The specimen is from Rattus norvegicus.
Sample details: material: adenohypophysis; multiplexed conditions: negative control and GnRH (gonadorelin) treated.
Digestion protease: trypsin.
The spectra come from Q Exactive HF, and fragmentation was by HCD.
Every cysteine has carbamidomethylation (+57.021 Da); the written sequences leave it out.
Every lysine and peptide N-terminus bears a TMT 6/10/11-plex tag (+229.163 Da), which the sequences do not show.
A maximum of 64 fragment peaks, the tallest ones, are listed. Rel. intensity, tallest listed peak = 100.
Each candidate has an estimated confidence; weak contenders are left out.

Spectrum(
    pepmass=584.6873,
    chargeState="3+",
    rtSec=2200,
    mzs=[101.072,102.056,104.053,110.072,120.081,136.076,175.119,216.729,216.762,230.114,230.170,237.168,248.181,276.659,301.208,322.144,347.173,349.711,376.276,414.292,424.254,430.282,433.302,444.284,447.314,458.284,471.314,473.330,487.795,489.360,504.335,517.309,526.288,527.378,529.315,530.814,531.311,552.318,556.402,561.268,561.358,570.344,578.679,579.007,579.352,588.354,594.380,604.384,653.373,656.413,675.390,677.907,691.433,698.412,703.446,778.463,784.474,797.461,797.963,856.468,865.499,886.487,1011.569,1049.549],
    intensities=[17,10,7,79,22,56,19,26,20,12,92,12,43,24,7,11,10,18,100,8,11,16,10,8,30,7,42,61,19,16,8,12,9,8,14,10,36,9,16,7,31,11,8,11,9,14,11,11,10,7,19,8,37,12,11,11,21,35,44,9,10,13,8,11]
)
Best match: KNWSSPFAK - very strong, 99%
Modifications: only the fixed ones
Chemical formula: C74[13C]12H133N16[15N]3O19
Calculated monoisotopic mass: 1751.0339 Da
Share of listed intensity explained: 34%
Bond coverage: 7 of 8
Source protein: Aspartate--tRNA ligase, mitochondrial (Dars2, Q3KRD0)
Organism: Rattus norvegicus
Precursor neutral mass: 1751.040 Da
Order not fixed by the main ion series: K1-N2
Ion assignments:
y(1): 376.276
y(2): 447.314
y(3): 594.380
y(4): 691.433
y(5): 778.463
y(6): 865.499
y(7)^2: 526.288
b(3)^2: 444.284
b(4)^2: 487.795
b(5)^2: 531.311
b(7)^2: 653.373
y(2)-NH3: 430.282
y(6)-H2O^2: 424.254
parent-H2O^3: 578.679
parent-NH3^3: 579.007
immonium F: 120.081
cleaved tag: 230.170